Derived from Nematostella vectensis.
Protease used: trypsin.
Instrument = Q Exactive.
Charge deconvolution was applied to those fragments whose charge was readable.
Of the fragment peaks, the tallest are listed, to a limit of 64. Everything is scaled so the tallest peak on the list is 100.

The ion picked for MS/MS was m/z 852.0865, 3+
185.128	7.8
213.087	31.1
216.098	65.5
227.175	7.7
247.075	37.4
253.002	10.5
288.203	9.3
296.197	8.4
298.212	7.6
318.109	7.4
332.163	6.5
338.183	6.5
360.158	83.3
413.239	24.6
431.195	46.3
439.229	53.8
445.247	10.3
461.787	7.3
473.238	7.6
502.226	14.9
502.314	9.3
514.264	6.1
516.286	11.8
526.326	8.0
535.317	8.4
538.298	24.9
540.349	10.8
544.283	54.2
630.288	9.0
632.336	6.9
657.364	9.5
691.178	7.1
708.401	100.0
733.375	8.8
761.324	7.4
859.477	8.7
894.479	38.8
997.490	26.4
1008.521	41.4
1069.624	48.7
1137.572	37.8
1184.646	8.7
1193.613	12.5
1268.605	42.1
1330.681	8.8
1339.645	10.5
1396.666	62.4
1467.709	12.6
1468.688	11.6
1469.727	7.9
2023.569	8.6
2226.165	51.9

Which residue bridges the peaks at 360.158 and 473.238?
The gap amounts to 113.080; the matching residue is leucine or isoleucine (L/I) at residue mass 113.084.

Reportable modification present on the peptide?
No modification to report.

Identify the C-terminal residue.
Arginine, symbol R.

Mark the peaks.
mz,ion
338.18,y2 +YR
439.23,y3 +T
538.30,y4 +V
708.40,y6 +GL
894.48,y7 +W
1008.52,y8 +N
1137.57,y9 +E
1268.61,y10 +M
1339.65,y11 +A
1396.67,y12 +G
1467.71,y13 +A
247.08,b2 +MD
360.16,b3 +L
473.24,b4 +I
544.28,b5 +A
657.36,b6 +I
997.49,y18-NH3^2+
332.16,a3
445.25,a4
516.29,a5
185.13,IA internal
213.09,PD internal
227.18,LI internal
298.21,LIA internal
413.24,DLIA internal
431.20,PDFA internal
502.23,PDFAA internal

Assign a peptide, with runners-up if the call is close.
  MDLIAIPDFAAGAMENWGLVTYR	99%

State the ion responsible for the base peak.
The ion y6 gives the peak at m/z 708.401; it corresponds to the last 6 residues (GLVTYR), charge 1+.

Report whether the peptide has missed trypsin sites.
Missed sites: 0.